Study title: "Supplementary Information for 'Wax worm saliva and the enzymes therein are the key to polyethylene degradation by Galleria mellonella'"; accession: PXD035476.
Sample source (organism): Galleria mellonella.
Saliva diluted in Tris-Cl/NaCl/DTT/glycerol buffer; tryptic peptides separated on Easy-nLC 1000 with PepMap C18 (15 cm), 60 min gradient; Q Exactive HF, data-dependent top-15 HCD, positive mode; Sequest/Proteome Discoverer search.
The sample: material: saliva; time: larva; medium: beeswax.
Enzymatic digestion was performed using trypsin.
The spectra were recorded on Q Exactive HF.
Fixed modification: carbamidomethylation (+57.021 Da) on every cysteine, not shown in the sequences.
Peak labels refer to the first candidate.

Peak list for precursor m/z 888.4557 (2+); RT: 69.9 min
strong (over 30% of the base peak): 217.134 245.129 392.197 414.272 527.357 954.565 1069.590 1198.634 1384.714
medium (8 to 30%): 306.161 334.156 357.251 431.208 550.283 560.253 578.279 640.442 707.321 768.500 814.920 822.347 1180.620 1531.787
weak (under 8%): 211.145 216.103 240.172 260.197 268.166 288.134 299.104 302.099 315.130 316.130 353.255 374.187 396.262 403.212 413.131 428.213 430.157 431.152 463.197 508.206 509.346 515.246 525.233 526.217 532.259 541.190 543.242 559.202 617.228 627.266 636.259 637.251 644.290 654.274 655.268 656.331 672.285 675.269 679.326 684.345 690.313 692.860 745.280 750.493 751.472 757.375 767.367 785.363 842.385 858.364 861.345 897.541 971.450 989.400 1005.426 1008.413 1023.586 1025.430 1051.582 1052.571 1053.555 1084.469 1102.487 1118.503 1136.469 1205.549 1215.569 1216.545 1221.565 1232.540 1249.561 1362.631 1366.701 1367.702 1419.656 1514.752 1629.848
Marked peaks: [(414.272, "y4"), (245.129, "b2"), (1069.590, "y10"), (217.134, "a2"), (1198.634, "y11"), (1384.714, "y12"), (954.565, "y9"), (392.197, "b3"), (527.357, "y5"), (1531.787, "y13"), (357.251, "y3"), (550.283, "a4"), (560.253, "internal PFWE"), (431.208, "internal PFW"), (814.920, "y14++"), (334.156, "internal FW"), (640.442, "y6"), (578.279, "b4"), (1180.620, "y11-H2O"), (306.161, "internal FW-CO"), (707.321, "b5"), (768.500, "y7"), (822.347, "b6"), (268.166, "internal IGP"), (1136.469, "b9"), (1249.561, "b10"), (316.130, "internal WE"), (463.197, "internal FWE"), (1052.571, "y10-NH3"), (374.187, "b3-H2O"), (897.541, "y8"), (430.157, "internal N(+0.98)GEQ"), (751.472, "y7-NH3"), (679.326, "a5"), (692.860, "y12++"), (1367.702, "y12-H2O isotope"), (260.197, "y2"), (396.262, "y4-H2O"), (1008.413, "b8"), (211.145, "internal PL"), (1366.701, "y12-H2O"), (302.099, "internal EN(+0.98)G"), (428.213, "internal GEQL"), (1362.631, "b11"), (1051.582, "y10-H2O"), (684.345, "y12-NH3++"), (1419.656, "b12"), (315.130, "internal GEQ"), (1514.752, "y13-NH3"), (1221.565, "a10"), (288.134, "internal WE-CO")]
Best candidate: FPFWEN(+0.98)GEQLIGPLK
Confidence: near certain, 99%
Theoretical neutral mass: 1774.8930 Da
Error: +2.2 ppm
Matched intensity: 86%
Source protein: Arylphorin (LOC113516268, Q24995)
Organism: Galleria mellonella